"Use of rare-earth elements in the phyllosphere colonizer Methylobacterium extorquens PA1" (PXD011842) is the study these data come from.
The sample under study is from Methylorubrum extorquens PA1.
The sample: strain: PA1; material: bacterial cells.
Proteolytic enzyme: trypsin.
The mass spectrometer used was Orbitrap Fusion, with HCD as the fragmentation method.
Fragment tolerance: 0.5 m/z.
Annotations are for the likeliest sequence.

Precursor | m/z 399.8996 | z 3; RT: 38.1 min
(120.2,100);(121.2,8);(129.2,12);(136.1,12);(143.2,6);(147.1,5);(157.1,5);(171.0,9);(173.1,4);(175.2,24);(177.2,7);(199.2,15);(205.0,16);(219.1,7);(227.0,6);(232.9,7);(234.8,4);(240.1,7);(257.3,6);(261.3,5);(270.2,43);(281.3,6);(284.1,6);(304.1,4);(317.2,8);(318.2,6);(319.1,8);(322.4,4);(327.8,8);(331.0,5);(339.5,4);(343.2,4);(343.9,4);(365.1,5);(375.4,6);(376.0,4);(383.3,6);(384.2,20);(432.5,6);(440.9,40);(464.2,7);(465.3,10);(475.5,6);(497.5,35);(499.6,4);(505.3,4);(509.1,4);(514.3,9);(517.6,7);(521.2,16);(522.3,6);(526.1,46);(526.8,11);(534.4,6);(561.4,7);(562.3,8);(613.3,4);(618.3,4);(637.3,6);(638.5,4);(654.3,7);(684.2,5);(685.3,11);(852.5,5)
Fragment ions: 175.2 y1 | 270.2 y4^2 | 654.3 y5 | 327.8 y5^2 | 384.2 y6^2 | 440.9 y7^2 | 497.5 y8^2 | 526.1 y9^2 | 205.0 b2 | 521.2 y4-H2O | 177.2 a2 | 120.2 F immonium
Peptide matches:
* FGLLLDAHRR (confident, 99%)
Modified residues: none
Molecular formula: C54H88N18O13
Share of listed intensity explained: 52%
Species: Methylorubrum extorquens
Measured neutral mass: 1196.677 Da